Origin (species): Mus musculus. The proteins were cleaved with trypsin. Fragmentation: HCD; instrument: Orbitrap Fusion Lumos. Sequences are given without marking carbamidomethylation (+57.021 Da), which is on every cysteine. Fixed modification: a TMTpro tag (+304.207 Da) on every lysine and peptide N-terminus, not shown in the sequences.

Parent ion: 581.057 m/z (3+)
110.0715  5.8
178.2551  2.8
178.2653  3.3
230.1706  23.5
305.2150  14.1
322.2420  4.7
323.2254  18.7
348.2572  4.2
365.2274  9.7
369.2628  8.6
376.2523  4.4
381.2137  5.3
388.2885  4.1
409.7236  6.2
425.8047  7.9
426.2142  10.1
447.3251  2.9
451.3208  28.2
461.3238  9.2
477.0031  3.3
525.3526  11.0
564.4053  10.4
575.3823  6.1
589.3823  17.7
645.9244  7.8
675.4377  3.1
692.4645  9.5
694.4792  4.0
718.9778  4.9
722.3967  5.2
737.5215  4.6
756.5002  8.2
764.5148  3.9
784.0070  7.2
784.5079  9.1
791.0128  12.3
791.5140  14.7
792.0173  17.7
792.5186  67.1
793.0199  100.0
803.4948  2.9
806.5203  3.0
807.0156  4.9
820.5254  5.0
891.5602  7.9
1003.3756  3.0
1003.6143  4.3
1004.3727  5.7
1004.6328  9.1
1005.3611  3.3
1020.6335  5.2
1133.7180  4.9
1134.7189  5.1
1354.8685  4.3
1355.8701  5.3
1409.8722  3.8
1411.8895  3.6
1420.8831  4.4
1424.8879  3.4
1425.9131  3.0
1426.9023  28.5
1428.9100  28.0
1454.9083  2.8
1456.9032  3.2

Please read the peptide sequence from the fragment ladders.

The precursor has m/z 581.057 and charge 3+, which gives a neutral mass of 1740.149 Da.

For the y series, read from the C-terminus and start from water plus a proton (19.018):
y1 451.3208: +432.3030 = K(+304.21)
y2 564.4053: +113.0845 = L/I
y3 692.4645: +128.0592 = Q
y4 820.5254: +128.0609 = Q
y5 891.5602: +71.0348 = A
Subtracting the last y ion from MH+: 849.60 = a gap that may be K(+304.21) + L/I, after taking off the terminal +304.21 (this step gives no order)

From these steps alone: <849.60>AQQLK. Leu and Ile weigh the same, so both are written L.

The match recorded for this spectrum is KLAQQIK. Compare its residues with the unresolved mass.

849.60: (tmtpro)-K(tmtpro)L, 849.593 by calculation
The whole peptide comes to 1740.144 Da, against 1740.149 measured.

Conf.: 99%
Fragment matches: y1 (451.3208); b5 2+ (589.3823); cleaved tag (305.2150); b4 2+ (525.3526); y2 (564.4053); y3 (692.4645); b3 2+ (461.3238); b1 2+ (369.2628); b2 2+ (425.8047); y5 (891.5602); b6 2+ (645.9244); parent-NH3 3+ (575.3823); y4 (820.5254); b1 (737.5215); y3-NH3 (675.4377); y4-NH3 (803.4948)